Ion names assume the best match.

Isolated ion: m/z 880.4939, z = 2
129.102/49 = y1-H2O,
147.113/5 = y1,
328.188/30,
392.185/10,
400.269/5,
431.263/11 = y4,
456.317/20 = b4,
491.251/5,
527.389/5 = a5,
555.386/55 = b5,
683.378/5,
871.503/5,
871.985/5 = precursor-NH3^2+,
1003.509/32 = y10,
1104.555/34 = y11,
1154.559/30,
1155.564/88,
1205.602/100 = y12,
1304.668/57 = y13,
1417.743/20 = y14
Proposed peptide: KTLLVTTGSEAVENAVK
P(correct): 90%
Modified residues: none
Chemical formula: C76H134N20O27
Calculated mass: 1758.9727 Da
Share of listed intensity explained: 69%
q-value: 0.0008
Precursor neutral mass: 1758.973 Da
Residues whose order the peaks leave open: K1-L3, G8-E13, N14-V16

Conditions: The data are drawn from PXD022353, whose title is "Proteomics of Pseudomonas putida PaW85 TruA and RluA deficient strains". Sample origin: Pseudomonas putida KT2440. Sample conditions: strain: PaW85 (KT2440 isogenic); material: whole cells; genotype: wild type; medium: M9 glucose + casamino acids; time: mid-log phase. The proteins had been digested by trypsin. Instrument of acquisition: LTQ Orbitrap XL.